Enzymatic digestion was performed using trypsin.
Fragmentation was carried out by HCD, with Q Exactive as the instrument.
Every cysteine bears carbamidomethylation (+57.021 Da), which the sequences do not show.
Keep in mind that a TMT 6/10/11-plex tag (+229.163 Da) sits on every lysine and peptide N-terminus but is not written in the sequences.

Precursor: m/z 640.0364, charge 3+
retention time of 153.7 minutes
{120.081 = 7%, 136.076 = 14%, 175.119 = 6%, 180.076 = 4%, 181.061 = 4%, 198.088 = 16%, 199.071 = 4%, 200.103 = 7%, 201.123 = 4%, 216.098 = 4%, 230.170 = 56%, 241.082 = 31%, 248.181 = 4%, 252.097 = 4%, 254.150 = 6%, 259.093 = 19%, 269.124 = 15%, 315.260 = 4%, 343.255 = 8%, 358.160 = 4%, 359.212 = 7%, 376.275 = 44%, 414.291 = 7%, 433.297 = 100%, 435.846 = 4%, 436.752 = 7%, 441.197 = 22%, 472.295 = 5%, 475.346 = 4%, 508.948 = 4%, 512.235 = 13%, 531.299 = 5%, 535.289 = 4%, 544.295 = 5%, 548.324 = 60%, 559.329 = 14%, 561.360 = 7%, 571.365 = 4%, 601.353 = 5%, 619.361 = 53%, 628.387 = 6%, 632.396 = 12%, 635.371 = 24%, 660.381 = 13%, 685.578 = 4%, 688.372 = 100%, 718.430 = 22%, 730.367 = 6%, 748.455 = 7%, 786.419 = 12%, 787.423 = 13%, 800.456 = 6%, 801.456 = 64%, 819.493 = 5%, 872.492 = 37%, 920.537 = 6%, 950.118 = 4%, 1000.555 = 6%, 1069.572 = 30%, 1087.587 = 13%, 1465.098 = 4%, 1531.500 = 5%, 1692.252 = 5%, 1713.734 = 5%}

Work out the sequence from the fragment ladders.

Converting the precursor at m/z 640.0364 (3+) to neutral mass gives 1917.087 Da.

y ladder as read from the C-terminus, with water plus a proton (19.018) as the base:
y1 376.275: +357.257 = K(+229.16)
y2 433.297: +57.022 = G
y3 548.324: +115.027 = a gap consistent with D
y4 619.361: +71.037 = A
y5 718.430: +99.069 = V
From the last y ion up to MH+: 1199.66 = a gap, not read here

From the N-terminus, the b series, with one proton (1.007) as its origin:
b1 359.212: +358.205 = E with the terminal +229.16
b2 472.295: +113.083 = L/I
b3 559.329: +87.034 = S
b4 688.372: +129.043 = E
b5 801.456: +113.084 = L/I
b6 872.492: +71.036 = A
b7 1000.555: +128.063 = Q
b8 1087.587: +87.032 = S

The complement of y 718.430 lies 113.08 from b 1087.587: L/I

From these steps alone: ELSELAQSLVA{115.027}GK. I and L are not distinguished.

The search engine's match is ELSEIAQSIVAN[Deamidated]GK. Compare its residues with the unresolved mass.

115.027 Da is N[Deamidated], whose residues add up to 115.027.
Total: 1917.082 Da calculated, 1917.087 Da from the precursor.

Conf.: high
Fragment ions: y2 at 433.30, b4 at 688.37, b5 at 801.46, y3 at 548.32, cleaved tag at 230.17, y4 at 619.36, y1 at 376.28, b6 at 872.49, b8-H2O at 1069.57, y5 at 718.43, internal-QS-H2O at 198.09, b3 at 559.33, a4 at 660.38, b8 at 1087.59, b1 at 359.21, internal-AQ at 200.10, b7 at 1000.56, b2 at 472.30, y4-H2O at 601.35, y3-NH3 at 531.30, internal-QS at 216.10, internal-LS at 201.12